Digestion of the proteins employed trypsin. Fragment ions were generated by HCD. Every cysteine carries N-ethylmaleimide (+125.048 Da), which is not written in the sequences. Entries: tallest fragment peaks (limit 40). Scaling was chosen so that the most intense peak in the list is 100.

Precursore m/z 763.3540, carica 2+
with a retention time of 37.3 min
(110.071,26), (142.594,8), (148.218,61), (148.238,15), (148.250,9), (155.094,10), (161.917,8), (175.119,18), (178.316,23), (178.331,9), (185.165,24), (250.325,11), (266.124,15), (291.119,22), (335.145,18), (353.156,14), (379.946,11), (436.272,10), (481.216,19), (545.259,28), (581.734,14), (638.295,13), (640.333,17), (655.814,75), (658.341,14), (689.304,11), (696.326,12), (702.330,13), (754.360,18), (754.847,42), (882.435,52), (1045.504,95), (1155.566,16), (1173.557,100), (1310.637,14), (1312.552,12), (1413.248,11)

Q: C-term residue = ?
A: R = arginine.

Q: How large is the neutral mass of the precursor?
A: From (m/z − 1.00728) × 2 we get 1524.693 Da.

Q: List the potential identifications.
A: NTHQYSVTQYER (prob. 0.99)

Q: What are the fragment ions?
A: 110.071: Imm-H; 175.119: y1; 266.124: HQ internal; 335.145: b3-H2O; 353.156: b3; 481.216: b4; 655.814: y10²⁺; 696.326: y5; 754.360: precursor-H2O²⁺; 754.847: precursor-NH3²⁺; 882.435: y7; 1045.504: y8; 1155.566: y9-H2O; 1173.557: y9; 1310.637: y10

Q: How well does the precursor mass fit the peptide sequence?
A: Using the theoretical m/z of 763.3551, one obtains an error of -1.5 ppm.

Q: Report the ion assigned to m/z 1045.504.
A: At m/z 1045.504: y8, corresponding to the last 8 residues (YSVTQYER), charge 1+.